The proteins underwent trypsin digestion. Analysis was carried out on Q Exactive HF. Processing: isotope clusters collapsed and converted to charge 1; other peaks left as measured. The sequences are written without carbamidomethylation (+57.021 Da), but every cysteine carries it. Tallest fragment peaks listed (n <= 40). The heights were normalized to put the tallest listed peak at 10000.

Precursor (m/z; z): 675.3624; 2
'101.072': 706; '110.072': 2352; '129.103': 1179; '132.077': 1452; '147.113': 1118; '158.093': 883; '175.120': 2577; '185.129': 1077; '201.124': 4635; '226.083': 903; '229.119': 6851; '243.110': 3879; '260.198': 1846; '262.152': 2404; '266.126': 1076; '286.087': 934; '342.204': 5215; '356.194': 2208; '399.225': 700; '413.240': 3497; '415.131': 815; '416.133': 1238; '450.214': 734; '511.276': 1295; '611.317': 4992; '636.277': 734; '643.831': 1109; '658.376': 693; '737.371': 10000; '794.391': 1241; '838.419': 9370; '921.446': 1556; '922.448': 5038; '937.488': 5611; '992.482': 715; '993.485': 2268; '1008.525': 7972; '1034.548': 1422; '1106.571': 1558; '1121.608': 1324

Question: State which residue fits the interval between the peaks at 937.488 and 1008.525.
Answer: Peak-to-peak difference 71.037; matches alanine (A), residue mass 71.037.

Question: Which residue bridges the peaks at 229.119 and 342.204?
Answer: The gap amounts to 113.085; the matching residue is leucine or isoleucine (L/I) at residue mass 113.084.

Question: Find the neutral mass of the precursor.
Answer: 1348.710 Da, i.e. (m/z − 1.00728) × 2.

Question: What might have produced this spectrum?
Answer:
#1 DLIAVTPEHAQR (99%)

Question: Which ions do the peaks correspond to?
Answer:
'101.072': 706 [immonium Q]; '110.072': 2352 [immonium H]; '129.103': 1179 [?]; '132.077': 1452 [?]; '147.113': 1118 [?]; '158.093': 883 [y(1)-17]; '175.120': 2577 [y(1)]; '185.129': 1077 [internal IA]; '201.124': 4635 [a(2)]; '226.083': 903 [?]; '229.119': 6851 [b(2)]; '243.110': 3879 [?]; '260.198': 1846 [?]; '262.152': 2404 [?]; '266.126': 1076 [?]; '286.087': 934 [?]; '342.204': 5215 [b(3)]; '356.194': 2208 [?]; '399.225': 700 [?]; '413.240': 3497 [b(4)]; '415.131': 815 [?]; '416.133': 1238 [?]; '450.214': 734 [?]; '511.276': 1295 [y(4)]; '611.317': 4992 [?]; '636.277': 734 [?]; '643.831': 1109 [?]; '658.376': 693 [?]; '737.371': 10000 [y(6)]; '794.391': 1241 [?]; '838.419': 9370 [y(7)]; '921.446': 1556 [?]; '922.448': 5038 [?]; '937.488': 5611 [y(8)]; '992.482': 715 [?]; '993.485': 2268 [?]; '1008.525': 7972 [y(9)]; '1034.548': 1422 [?]; '1106.571': 1558 [?]; '1121.608': 1324 [y(10)]

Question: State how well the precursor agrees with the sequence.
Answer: By calculation the m/z is 675.3622, which means an error of +0.2 ppm.

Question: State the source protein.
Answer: Fatty acid oxidation complex subunit alpha (fadJ1, A0ABY3YWH7), residues 73 to 84.